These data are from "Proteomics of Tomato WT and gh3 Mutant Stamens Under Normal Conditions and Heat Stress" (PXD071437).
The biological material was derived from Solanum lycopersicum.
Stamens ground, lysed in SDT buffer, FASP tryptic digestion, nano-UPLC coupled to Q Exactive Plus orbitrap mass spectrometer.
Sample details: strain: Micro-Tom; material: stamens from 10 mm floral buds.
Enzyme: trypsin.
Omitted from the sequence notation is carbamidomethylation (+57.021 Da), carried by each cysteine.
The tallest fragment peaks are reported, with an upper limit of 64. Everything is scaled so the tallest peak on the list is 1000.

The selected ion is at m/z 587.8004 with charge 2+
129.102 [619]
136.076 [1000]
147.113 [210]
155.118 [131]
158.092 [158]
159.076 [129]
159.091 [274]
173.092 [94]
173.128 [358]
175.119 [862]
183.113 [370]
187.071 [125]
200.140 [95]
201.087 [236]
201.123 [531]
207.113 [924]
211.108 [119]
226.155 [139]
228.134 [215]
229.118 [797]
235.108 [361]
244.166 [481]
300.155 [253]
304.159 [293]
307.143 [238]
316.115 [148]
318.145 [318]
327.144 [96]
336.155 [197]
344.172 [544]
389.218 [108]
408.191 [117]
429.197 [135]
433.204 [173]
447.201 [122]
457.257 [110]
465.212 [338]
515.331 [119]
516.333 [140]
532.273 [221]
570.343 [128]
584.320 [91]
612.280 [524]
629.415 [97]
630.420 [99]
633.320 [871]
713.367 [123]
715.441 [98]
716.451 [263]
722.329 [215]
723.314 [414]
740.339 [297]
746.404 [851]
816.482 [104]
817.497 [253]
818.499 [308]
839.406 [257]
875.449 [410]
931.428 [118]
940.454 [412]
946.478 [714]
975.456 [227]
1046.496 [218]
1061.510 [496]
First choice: LDAELTVEER, very strong, 99%
Modifications: none; Calculated mass: 1173.5877 Da; Precursor error: -1.3 ppm; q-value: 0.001; From protein: 14-3-3 domain-containing protein (LOC101257398, A0A3Q7EAX2); Residues: 11-20; Measured neutral mass: 1173.586 Da; Order not fixed by the main ion series: none
Fragment matches:
ion	m/z
y1-NH3	158.092
y1	175.119
a2	201.123
b2-H2O	211.108
b2	229.118
b3	300.155
y2	304.159
int(DAE)	316.115
b4	429.197
y3	433.204
y4	532.273
y5	633.320
y6	746.404
y7	875.449
y8	946.478
y9	1061.510
Probably co-isolated: AYTVQFGTCK/2 at m/z 587.78, with y1 147.113, b2 235.108, y2 307.143, b3 336.155, y3 408.191, y4 465.212, y5 612.280, y6 740.339, y7 839.406, y8 940.454